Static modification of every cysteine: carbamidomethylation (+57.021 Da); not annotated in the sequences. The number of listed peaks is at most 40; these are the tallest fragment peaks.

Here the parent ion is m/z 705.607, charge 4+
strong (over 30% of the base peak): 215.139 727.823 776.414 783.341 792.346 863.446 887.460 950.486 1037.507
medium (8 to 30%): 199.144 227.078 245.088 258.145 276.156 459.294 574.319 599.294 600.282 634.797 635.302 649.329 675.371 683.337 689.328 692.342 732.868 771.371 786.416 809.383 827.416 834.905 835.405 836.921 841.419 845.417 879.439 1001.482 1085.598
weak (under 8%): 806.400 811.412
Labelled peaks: {"y4": 459.294, "y5": 574.319, "y6": 675.371, "y7": 776.414, "y8": 863.446, "y9": 950.486, "y10": 1037.507, "y16²⁺": 811.412, "b2": 199.144, "b7": 841.419, "b10²⁺": 599.294, "b12²⁺": 692.342, "b14²⁺": 806.400, "b15²⁺": 834.905, "b12-H2O²⁺": 683.337, "b13-H2O²⁺": 732.868, "int GLS": 258.145, "b15²⁺ M+1": 835.405}
Best hit: VVECKPQPCVVSVEGLSSSTTDAQLK as its M+1 isotope, probability 0.90
Mods: only the fixed ones | Chemical formula: C118H200N32O43S2 | Monoisotopic mass: 2817.3888 Da | Explained intensity: 38% | Bonds covered: 13 of 25 | Order not shown by the fragments: E3-Q7, P8-V10, V11-S12, V13-E14, A23-K26

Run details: Taxonomy: Homo sapiens. The sample: strain: U2OS; extract: His10-SUMO-2 conjugate purification (denaturing). Digestion was done with trypsin. Spectra were acquired by HCD fragmentation.